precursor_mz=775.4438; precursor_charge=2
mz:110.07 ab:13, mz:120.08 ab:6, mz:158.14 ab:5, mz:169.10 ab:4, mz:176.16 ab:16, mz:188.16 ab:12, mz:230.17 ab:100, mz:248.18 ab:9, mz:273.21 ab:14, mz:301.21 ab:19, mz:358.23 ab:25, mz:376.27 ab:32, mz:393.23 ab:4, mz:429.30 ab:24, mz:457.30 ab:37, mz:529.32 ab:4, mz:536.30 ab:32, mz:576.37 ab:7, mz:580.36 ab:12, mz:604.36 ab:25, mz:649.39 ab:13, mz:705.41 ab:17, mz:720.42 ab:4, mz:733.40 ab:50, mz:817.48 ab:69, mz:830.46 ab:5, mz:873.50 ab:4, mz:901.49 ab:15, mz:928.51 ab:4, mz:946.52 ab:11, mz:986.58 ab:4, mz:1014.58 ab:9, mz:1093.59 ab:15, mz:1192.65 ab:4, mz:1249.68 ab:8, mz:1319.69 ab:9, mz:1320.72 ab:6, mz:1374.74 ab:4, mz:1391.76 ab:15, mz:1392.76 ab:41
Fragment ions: {"imm. F": 120.08, "int(PA)": 169.10, "whole tag": 230.17, "a1": 273.21, "b1": 301.21, "b2": 358.23, "y1": 376.27, "a3": 429.30, "b3": 457.30, "y2": 536.30, "a4": 576.37, "b4": 604.36, "y3": 649.39, "a5": 705.41, "y4": 720.42, "b5": 733.40, "y5": 817.48, "b6": 830.46, "a7": 873.50, "b7": 901.49, "y6-H2O": 928.51, "y6": 946.52, "a8": 986.58, "b8": 1014.58, "y7": 1093.59, "y8": 1192.65, "y9": 1249.68}
Putative IDs:
1) (tmt)-AGVFEPAIC(cam)K(tmt) | 99%
Modified residues: a TMT 6/10/11-plex tag on the N-terminus, carbamidomethylation on C9 and a TMT 6/10/11-plex tag on K10; Molecular formula: C65[13C]8H118N14[15N]2O18S; Explained intensity: 79%; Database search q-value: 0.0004; Protein: T-complex protein 1 subunit alpha (NEMVEDRAFT_v1g109595, A7S924); Position in protein: 451-460; Organism: Nematostella vectensis; Precursor neutral mass: 1548.873 Da; Stretches of unproven order: none

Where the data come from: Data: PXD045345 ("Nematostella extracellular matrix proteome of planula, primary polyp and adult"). The sample was sourced from Nematostella vectensis. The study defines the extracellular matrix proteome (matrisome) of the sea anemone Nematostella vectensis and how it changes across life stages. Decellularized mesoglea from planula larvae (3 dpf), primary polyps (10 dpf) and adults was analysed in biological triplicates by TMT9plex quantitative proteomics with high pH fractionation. Sample conditions: material: decellularized mesoglea (extracellular matrix). Proteolysis: trypsin. Mass spectrometer used: Q Exactive.